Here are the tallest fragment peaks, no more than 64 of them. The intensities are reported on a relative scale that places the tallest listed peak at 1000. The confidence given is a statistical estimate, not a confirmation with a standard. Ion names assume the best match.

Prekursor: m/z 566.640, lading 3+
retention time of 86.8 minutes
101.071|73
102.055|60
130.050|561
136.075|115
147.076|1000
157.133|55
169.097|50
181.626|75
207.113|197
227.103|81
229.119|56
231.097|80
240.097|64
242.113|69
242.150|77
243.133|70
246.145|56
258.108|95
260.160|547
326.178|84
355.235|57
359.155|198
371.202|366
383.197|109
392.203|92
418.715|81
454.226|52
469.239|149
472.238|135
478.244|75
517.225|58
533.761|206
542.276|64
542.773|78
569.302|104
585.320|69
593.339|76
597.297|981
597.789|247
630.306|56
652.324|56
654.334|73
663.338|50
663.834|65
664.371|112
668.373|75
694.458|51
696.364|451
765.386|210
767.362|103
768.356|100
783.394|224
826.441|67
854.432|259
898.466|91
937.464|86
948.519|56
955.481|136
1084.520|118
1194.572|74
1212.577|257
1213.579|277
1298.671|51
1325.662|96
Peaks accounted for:
ion	m/z
y(1)	147.076
y(2)	260.160
b(3)	371.202
b(5)	597.297
b(6)	696.364
b(7)	783.394
b(7)++	392.203
b(8)	854.432
b(9)	955.481
b(9)++	478.244
b(10)	1084.520
b(11)	1212.577
b(12)	1325.662
b(12)++	663.338
y(1)-NH3	130.050
y(2)-H2O	242.150
y(2)-NH3	243.133
y(3)-H2O	355.235
b(7)-H2O	765.386
b(7)-H2O++	383.197
b(8)-H2O++	418.715
b(9)-H2O	937.464
b(9)-H2O++	469.239
b(10)-H2O++	533.761
b(11)-H2O	1194.572
b(11)-H2O++	597.789
b(12)-H2O++	654.334
a(5)	569.302
a(6)	668.373
a(8)	826.441
internal PE	227.103
internal EV	229.119
internal TE	231.097
internal EQ-H2O	240.097
internal EQ	258.108
internal TEQ	359.155
internal TEQI	472.238
imm(Q)	101.071
imm(E)	102.055
b(12)++ M+1	663.834
b(11) M+1	1213.579
First choice: RDVPEVSATEQIILQ - confident
Elemental formula: C73H124N20O26; Explained intensity: 82%; Backbone bonds with an ion: 11 of 14; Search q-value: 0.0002; Protein: DEAD-box ATP-dependent RNA helicase 35 (RH35, Q9LU46); Organism: Arabidopsis thaliana; Neutral mass: 1696.898 Da; Order not shown by the fragments: R1-V3, P4-E5

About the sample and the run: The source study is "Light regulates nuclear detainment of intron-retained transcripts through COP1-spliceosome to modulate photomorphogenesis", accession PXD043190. The sample originates from Arabidopsis thaliana. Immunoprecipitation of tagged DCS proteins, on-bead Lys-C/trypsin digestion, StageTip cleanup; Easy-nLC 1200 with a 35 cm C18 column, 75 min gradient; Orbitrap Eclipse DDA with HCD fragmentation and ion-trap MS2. Experimental condition: genotype: DCS2 overexpression (YFP tag); treatment: immunoprecipitation bait DCS2 (YFP tag). Cleaved with trypsin. Dissociation method: HCD.